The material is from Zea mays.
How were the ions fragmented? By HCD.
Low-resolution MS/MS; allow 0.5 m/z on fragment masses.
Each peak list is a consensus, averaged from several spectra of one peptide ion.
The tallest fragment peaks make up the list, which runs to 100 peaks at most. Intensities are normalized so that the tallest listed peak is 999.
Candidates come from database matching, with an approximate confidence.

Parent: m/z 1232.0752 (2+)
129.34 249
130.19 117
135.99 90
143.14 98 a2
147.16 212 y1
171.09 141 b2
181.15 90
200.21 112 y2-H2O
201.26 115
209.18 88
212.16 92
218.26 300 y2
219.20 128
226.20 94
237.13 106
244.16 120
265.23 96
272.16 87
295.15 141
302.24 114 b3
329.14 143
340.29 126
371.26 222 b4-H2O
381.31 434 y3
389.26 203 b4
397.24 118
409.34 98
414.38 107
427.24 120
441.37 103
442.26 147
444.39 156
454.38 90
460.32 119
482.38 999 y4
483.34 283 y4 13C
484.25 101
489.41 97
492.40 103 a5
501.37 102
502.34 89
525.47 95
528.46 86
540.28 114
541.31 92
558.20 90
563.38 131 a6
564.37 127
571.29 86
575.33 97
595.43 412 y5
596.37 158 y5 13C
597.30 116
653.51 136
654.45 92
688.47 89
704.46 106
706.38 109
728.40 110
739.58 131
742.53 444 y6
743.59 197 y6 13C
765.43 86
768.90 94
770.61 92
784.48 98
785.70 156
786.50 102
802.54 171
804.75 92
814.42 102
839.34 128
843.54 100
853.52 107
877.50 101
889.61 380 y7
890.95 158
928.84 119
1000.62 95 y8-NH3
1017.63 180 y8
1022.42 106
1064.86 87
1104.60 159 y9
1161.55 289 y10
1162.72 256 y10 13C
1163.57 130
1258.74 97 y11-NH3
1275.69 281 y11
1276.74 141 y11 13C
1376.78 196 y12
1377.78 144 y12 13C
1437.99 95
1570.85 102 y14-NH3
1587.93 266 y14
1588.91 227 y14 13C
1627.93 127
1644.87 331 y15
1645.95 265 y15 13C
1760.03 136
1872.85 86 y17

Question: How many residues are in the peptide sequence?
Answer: The peptide is 23 residues long.

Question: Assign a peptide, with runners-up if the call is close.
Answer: GIMSMANNGPNTNGSQFFITYAK, 99%

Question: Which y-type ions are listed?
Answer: y1, y2, y3, y4, y5, y6, y7, y8, y9, y10, y11, y12, y14, y15 and y17.

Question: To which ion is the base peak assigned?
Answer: m/z 482.38 is y4: the last 4 residues (TYAK), charge 1+.

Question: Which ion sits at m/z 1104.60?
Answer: The ion y9 gives the peak at m/z 1104.60; it corresponds to the last 9 residues (SQFFITYAK), charge 1+.

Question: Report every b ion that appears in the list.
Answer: b2, b3 and b4.